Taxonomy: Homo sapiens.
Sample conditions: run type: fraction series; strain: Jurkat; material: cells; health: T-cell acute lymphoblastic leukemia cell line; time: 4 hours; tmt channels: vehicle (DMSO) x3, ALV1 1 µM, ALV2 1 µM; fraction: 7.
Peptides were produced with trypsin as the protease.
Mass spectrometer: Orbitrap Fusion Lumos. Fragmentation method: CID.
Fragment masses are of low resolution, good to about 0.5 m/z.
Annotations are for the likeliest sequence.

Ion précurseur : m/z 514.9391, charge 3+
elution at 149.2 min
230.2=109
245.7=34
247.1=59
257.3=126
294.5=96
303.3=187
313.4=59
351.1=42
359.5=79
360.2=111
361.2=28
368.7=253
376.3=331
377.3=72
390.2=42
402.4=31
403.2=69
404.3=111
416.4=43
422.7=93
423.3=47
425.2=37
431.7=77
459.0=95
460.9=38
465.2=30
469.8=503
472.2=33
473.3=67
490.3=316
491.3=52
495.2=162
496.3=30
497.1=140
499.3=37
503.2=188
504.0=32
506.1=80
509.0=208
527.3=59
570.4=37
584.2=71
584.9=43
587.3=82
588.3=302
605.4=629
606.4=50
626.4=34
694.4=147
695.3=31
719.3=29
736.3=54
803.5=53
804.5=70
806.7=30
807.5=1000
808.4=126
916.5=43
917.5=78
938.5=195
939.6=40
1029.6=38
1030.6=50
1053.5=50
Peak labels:
376.3  y1
490.3  y2
605.4  y3
303.3  y3++
736.3  y4
368.7  y4++
425.2  y5++
694.4  b3
807.5  b4
404.3  b4++
938.5  b5
469.8  b5++
1053.5  b6
527.3  b6++
473.3  y2-NH3
587.3  y3-H2O
588.3  y3-NH3
360.2  y4-NH3++ or y4-H2O++
509.0  prec-H2O+++
377.3  y1 iso1
491.3  y2 iso1
606.4  y3 iso1
695.3  b3 iso1
808.4  b4 iso1
939.6  b5 iso1
Potential peptides: {"[+229.1629]-WYDLMDNK[+229.1629]": "99%"}
Mods: a TMT 6/10/11-plex tag on the N-terminus and a TMT 6/10/11-plex tag on K8
Chemical formula: C65[13C]8H109N13[15N]2O19S
Theoretical neutral mass: 1541.7954 Da
Error: +0.0 ppm
Explained intensity: 67%
Bonds covered: 5 of 7
Protein's organism: Homo sapiens
Order taken from the database: W1-D3